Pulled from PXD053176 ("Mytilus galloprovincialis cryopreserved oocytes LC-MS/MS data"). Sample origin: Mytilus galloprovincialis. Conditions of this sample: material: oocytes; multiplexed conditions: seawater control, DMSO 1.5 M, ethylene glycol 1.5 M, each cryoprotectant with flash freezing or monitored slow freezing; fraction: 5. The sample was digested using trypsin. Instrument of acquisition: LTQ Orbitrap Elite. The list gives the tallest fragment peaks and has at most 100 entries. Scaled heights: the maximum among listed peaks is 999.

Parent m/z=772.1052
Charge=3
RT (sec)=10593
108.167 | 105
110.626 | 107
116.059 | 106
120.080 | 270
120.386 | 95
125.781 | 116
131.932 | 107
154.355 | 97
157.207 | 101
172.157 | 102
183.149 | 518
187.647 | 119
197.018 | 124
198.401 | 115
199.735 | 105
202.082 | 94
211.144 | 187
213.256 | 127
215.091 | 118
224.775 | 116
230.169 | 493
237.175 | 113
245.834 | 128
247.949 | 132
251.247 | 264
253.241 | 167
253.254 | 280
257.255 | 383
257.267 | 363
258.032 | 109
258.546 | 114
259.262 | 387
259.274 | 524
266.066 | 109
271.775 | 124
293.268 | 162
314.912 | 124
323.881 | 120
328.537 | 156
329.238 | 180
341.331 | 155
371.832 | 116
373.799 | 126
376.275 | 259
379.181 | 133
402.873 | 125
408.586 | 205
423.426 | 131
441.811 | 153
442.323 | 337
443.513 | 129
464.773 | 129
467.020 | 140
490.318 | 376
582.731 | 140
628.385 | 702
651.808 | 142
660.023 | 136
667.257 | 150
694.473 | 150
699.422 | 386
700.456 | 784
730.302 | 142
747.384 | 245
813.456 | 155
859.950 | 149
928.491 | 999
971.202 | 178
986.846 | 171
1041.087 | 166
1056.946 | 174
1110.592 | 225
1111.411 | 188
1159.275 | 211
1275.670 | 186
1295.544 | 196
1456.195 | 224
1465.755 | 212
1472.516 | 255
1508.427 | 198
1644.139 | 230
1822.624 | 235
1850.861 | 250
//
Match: [TMT6plex]-VLADANDLSFPLEPLNK[TMT6plex] (very strong, 99%)
Modified residues: a TMT 6/10/11-plex tag on the N-terminus and a TMT 6/10/11-plex tag on K17; Chemical formula: C100[13C]8H174N22[15N]2O31; Calculated mass: 2313.2986 Da; Precursor mass error: -2.1 ppm; Cleavages seen: 10 of 16; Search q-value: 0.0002; Protein: Cyclin-like domain-containing protein (MGAL_10B032073, A0A8B6HEU1); Location: 217-233; Order not shown by the fragments: A3-D4, L8-F10, P11-E13, P14-L15
Peak assignments: 376.275 y1; 490.318 y2; 700.456 y4; 329.238 b1; 442.323 b2; 628.385 b4; 699.422 b5; 813.456 b6; 928.491 b7; 1275.670 b10; 1110.592 b9-H2O; 120.080 Imm-F; 230.169 tag ion